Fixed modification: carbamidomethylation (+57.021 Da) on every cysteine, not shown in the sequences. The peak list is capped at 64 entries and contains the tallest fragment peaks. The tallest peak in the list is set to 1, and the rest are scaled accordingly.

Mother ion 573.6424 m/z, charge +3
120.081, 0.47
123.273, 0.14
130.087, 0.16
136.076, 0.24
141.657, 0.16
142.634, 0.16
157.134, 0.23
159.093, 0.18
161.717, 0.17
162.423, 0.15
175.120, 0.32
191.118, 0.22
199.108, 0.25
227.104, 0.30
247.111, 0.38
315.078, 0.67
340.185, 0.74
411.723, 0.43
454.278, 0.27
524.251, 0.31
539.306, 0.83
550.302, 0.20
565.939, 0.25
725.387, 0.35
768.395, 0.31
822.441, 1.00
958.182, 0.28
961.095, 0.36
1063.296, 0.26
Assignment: LAPELLMEPWQVHR
Est. probability: 0.90
Other candidates: n/a
Modifications: none; Elemental formula: C79H123N21O20S; Calculated mass: 1717.8974 Da; Share of listed intensity explained: 34%; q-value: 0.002; From protein: Rhomboid domain-containing protein 3 (Rhbdd3, Q8BP97); Neutral mass: 1717.905 Da; Order not fixed by the main ion series: L1-E8, Q11-H13
Fragment matches:
120.081, 0.47 (?)
123.273, 0.14 (?)
130.087, 0.16 (?)
136.076, 0.24 (?)
141.657, 0.16 (?)
142.634, 0.16 (?)
157.134, 0.23 (a2)
159.093, 0.18 (imm W)
161.717, 0.17 (?)
162.423, 0.15 (?)
175.120, 0.32 (y1)
191.118, 0.22 (?)
199.108, 0.25 (?)
227.104, 0.30 (?)
247.111, 0.38 (?)
315.078, 0.67 (?)
340.185, 0.74 (?)
411.723, 0.43 (y6++)
454.278, 0.27 (?)
524.251, 0.31 (?)
539.306, 0.83 (y4)
550.302, 0.20 (?)
565.939, 0.25 (?)
725.387, 0.35 (y5)
768.395, 0.31 (?)
822.441, 1.00 (y6)
958.182, 0.28 (?)
961.095, 0.36 (?)
1063.296, 0.26 (?)

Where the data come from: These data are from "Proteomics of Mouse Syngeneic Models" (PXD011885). Material from Mus musculus was analysed. Digest: trypsin. The spectra come from Q Exactive, and fragmentation was by HCD.